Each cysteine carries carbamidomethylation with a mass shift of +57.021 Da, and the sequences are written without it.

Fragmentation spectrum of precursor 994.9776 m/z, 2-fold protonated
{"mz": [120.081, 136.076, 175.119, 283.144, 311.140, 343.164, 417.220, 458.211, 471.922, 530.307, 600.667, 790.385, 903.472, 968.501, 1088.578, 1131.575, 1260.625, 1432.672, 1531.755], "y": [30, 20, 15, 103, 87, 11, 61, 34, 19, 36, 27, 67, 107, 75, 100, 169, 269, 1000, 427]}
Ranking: {"FYFVGDEDLLEMIGNAR": "99%"}
Modifications: none | Theoretical neutral mass: 1987.9350 Da | Error: +2.9 ppm | Intensity explained: 91% | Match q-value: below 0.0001 | Neutral mass: 1987.941 Da
Labelled peaks:
| m/z | ion |
|---|---|
| 1432.672 | y_13 |
| 1531.755 | y_14 |
| 1260.625 | y_11 |
| 1131.575 | y_10 |
| 903.472 | y_8 |
| 283.144 | a_2 |
| 311.140 | b_2 |
| 790.385 | y_7 |
| 417.220 | y_4 |
| 530.307 | y_5 |
| 458.211 | b_3 |
| 120.081 | Imm-F |
| 136.076 | Imm-Y |
| 175.119 | y_1 |

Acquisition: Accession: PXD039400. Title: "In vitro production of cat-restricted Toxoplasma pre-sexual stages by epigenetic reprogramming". Species in the dataset: Homo sapiens and Toxoplasma gondii RH. The sample: strain: RH AP2XII-1 mAID / AP2XI-2 mAID; material: infected human foreskin fibroblast cells; genotype: AP2XII-1 and AP2XI-2 conditional double knockdown (auxin-inducible degron); treatment: indole-3-acetic acid (AP2 depletion); time: 48 h; medium: DMEM with 10% fetal bovine serum. Enzymatic digestion was performed using trypsin. The peptides were measured on Q Exactive HF.